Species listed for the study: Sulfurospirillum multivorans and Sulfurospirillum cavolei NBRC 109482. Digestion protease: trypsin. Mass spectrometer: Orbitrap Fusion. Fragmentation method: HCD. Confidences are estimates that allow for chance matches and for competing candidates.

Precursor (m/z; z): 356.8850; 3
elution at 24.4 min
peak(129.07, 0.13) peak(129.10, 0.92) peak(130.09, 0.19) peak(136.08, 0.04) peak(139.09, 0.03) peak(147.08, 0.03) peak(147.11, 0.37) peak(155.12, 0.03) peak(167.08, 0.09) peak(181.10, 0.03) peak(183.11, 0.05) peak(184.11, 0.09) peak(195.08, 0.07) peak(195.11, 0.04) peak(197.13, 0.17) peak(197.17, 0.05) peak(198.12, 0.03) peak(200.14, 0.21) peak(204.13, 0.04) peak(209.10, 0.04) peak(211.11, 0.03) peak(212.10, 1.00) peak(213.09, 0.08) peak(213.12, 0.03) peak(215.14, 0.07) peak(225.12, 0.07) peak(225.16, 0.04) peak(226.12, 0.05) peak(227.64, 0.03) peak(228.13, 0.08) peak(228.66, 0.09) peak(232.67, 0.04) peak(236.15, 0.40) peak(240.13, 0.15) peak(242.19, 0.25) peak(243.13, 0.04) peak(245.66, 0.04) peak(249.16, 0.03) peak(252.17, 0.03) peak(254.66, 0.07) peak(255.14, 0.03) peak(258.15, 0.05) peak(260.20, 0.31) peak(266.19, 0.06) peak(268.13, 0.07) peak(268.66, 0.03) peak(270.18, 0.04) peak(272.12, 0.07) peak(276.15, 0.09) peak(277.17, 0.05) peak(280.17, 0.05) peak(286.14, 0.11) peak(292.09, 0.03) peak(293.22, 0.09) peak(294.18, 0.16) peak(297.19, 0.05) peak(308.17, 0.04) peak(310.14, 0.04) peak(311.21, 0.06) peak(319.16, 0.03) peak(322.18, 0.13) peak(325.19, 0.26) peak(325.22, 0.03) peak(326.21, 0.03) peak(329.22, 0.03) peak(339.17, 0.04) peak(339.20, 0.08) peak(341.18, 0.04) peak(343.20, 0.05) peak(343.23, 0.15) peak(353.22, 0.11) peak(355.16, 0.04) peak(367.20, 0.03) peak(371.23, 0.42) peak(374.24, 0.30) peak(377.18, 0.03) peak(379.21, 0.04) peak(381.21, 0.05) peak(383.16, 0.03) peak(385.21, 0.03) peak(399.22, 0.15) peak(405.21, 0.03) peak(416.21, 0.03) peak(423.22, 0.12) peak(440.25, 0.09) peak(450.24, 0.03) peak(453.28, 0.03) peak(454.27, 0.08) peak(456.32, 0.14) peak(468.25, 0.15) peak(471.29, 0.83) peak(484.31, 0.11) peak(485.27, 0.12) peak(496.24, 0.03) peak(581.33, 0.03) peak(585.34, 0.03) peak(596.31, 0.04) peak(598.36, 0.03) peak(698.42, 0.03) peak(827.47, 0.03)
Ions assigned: y1-H2O (129.10) | y1-NH3 (130.09) | y1 (147.11) | b2-NH3 (225.16) | y4-NH3++ (227.64) | y4++ (236.15) | b2 (242.19) | y2 (260.20) | int LNP (325.19) | b6-H2O++ (339.20) | a3 (343.23) | b3-H2O (353.22) | b3 (371.23) | y3 (374.24) | y4-H2O (453.28) | y4-NH3 (454.27) | a4 (456.32) | y4 (471.29) | b4 (484.31) | int KELN (485.27) | b5-NH3 (581.33) | y5 (585.34) | b5 (598.36) | y6 (698.42) | y7 (827.47)
Assignment: LKELNPNIK (near certain)
Chemical formula: C48H85N13O14
Monoisotopic mass: 1067.6339 Da
Precursor error: -0.7 ppm
Bonds covered: 7 of 8
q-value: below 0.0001
Protein's organism: Sulfurospirillum multivorans
Precursor neutral mass: 1067.633 Da
Order not fixed by the main ion series: L1-K2